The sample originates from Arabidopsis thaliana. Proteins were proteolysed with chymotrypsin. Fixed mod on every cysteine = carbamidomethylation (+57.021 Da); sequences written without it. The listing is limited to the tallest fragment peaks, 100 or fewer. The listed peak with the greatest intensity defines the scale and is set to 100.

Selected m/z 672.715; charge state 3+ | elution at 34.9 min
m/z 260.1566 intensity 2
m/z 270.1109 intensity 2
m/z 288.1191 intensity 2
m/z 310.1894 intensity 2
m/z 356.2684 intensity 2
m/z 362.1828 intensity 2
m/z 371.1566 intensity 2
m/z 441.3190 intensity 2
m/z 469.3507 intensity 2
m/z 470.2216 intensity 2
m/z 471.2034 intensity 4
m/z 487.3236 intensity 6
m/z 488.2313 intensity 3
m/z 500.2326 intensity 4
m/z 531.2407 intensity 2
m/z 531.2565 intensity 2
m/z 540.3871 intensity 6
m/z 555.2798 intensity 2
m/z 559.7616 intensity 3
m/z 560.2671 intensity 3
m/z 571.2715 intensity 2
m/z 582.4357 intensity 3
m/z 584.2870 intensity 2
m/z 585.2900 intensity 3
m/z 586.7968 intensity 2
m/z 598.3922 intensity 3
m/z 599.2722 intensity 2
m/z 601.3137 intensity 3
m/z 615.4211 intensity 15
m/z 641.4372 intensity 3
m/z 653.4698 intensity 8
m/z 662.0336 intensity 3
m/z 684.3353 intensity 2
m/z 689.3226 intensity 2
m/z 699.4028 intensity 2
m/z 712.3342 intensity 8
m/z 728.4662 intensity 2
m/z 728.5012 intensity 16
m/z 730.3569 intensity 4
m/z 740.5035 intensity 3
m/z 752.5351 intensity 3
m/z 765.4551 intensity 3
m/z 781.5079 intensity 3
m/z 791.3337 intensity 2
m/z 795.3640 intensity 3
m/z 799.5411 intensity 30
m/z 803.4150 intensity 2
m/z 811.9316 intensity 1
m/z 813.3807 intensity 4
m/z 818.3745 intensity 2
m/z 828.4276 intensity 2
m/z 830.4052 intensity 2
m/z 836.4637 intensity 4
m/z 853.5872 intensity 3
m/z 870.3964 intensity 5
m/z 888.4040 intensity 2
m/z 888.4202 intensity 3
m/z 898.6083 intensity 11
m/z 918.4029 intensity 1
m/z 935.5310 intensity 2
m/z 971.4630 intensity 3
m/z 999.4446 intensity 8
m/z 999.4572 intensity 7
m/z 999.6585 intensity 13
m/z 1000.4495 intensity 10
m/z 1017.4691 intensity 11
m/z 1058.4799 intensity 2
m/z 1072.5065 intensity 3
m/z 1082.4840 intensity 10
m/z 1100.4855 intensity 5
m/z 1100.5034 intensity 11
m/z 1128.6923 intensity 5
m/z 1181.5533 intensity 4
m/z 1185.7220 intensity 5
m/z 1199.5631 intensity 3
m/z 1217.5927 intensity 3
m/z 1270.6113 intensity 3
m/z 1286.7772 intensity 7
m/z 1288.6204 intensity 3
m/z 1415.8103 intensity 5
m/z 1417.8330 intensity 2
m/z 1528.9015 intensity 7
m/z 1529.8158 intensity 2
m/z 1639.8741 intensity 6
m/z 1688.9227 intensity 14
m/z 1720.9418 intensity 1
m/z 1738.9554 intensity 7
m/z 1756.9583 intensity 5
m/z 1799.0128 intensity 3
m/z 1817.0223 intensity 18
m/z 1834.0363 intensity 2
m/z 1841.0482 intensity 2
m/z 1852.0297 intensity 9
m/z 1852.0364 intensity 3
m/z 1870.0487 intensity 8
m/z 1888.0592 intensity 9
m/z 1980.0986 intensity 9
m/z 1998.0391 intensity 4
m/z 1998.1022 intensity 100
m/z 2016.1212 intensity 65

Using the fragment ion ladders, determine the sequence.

For precursor m/z 672.715 and charge 3+: neutral mass 2015.123 Da.

Reading the y ions from the C-terminus, with water plus a proton (19.018) as the start:
y2 260.1566: +241.1388 = a gap, perhaps L/I + Q
y4 487.3236: +227.1670 = a gap, perhaps K + V
y5 615.4211: +128.0975 = K
y6 728.5012: +113.0801 = L/I
y7 799.5411: +71.0399 = A
y8 898.6083: +99.0672 = V
y9 999.6585: +101.0502 = T
y10 1128.6923: +129.0338 = E
y11 1185.7220: +57.0297 = G
y12 1286.7772: +101.0552 = T
y13 1415.8103: +129.0331 = E
y14 1528.9015: +113.0912 = L/I
y15 1688.9227: +160.0212 = C(+57.02)
y16 1817.0223: +128.0996 = K
y17 1888.0592: +71.0369 = A
Spacing between the final y ion and MH+: 128.07 = Q

b series, N-terminal end first, starting from the mass of a proton (1.007):
b? 488.2313: +487.2240 = residues left unassigned
b? 601.3137: +113.0824 = L/I
b? 730.3569: +129.0432 = E
b? 888.4202: +158.0633 = a gap, perhaps A + S, or G + T
b? 1017.4691: +129.0489 = E
b? 1217.5927: +200.1236 = a gap, perhaps L/I + S, or T + V
b? 1288.6204: +71.0277 = A
b? 1529.8158: +241.1954 = a gap, perhaps K + L/I
b? 1870.0487: +340.2329 = residues left unassigned
From the last b ion to the whole peptide (MH+, less water): 128.07 = Q

From b 1870.0487, y 260.1566 and the neutral mass: 113.07 = L/I

These steps get as far as QAKCLETGETVALK<gap 227.1670>LQ, leaving the gaps open. Mass does not tell L from I, so L stands for either.

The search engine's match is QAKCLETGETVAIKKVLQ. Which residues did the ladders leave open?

KV weighs 227.163, for the gap of 227.1670.
The whole peptide comes to 2015.109 Da, against 2015.123 measured.

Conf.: high
Assigned peaks:
- precursor, 2016.1212
- y7, 799.5411
- y16, 1817.0223
- y6, 728.5012
- y5, 615.4211
- y15, 1688.9227
- y9, 999.6585
- y8, 898.6083
- b10-H2O, 1100.5034
- b9, 1017.4691
- b9-NH3, 1000.4495
- y17, 1888.0592
- b17, 1870.0487
- y14, 1528.9015
- y12, 1286.7772
- b16-H2O, 1738.9554
- b9-H2O, 999.4572
- y4, 487.3236
- b15-H2O, 1639.8741
- y13, 1415.8103
- b16, 1756.9583
- y11, 1185.7220
- y10, 1128.6923
- b6, 730.3569
- y15-NH3++, 836.4637
- b9-H2O++, 500.2326
- b4-NH3, 471.2034
- b10++ iso1, 560.2671
- b11-H2O, 1199.5631
- b12-H2O, 1270.6113
- b17-H2O, 1852.0364
- y16-H2O, 1799.0128
- b12, 1288.6204
- b5, 601.3137
- b8, 888.4202
- y5-NH3, 598.3922
- b4, 488.2313
- b10++, 559.7616
- b11, 1217.5927
- b17++, 935.5310
- internal IKKV, 469.3507
- internal ETG, 288.1191
- internal KKV, 356.2684
- internal AIKK, 441.3190
- b14, 1529.8158
- b5-NH3, 584.2870
- y13-H2O++, 699.4028
- b3-H2O, 310.1894
- y2, 260.1566
- b4-H2O, 470.2216
- internal KCLE, 531.2565
- internal ETG-H2O, 270.1109